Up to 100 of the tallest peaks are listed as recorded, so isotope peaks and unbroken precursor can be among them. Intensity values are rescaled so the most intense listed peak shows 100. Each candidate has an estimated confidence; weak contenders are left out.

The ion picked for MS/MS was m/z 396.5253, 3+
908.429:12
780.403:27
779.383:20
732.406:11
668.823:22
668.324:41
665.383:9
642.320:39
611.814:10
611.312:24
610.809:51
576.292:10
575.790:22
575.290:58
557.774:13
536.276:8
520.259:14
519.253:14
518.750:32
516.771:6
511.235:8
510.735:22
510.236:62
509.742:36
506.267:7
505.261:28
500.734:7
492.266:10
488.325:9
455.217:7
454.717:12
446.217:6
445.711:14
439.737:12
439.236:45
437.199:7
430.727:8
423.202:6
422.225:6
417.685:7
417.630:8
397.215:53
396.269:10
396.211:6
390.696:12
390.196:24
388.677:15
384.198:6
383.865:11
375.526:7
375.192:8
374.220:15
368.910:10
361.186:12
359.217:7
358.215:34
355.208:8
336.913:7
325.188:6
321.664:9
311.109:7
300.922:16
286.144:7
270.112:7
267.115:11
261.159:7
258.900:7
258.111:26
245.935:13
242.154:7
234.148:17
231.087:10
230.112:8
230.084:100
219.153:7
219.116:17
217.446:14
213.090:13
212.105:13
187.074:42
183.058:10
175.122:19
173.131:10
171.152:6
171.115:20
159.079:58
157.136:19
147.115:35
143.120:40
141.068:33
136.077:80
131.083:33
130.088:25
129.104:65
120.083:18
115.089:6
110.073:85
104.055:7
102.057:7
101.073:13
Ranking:
* YM[Oxidation]PDGLHPNK | highly likely, 90%
PTMs: oxidation on M2; Formula: C52H78N14O16S; Monoisotopic mass: 1186.5441 Da; Precursor error: +8.4 ppm; Intensity explained: 27%; Bonds covered: 6 of 9; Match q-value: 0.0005; Precursor neutral mass: 1186.554 Da
Assignments: 147.115 y(1); 261.159 y(2); 131.083 y(2)^2+; 358.215 y(3); 665.383 y(6); 780.403 y(7); 439.236 y(8)^2+; 311.109 b(2); 129.104 y(1)-H2O; 130.088 y(1)-NH3; 430.727 y(8)-NH3^2+; 375.192 parent-CH4SO^3+; 270.112 int(PDG); 286.144 int(DGL); 423.202 int(DGLH); 520.259 int(PDGLH); 104.055 immonium M; 110.073 immonium H; 136.077 immonium Y; 359.217 y(3) isotope; 375.526 parent-CH4SO^3+ isotope; 439.737 y(8)^2+ isotope

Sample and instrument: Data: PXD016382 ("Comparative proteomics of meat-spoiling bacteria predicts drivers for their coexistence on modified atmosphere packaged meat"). Conditions of this sample: material: bacterial cells; medium: meat simulation medium; time: exponential growth phase. Protease used: trypsin. Fragmentation by HCD; spectra measured on Q Exactive HF-X.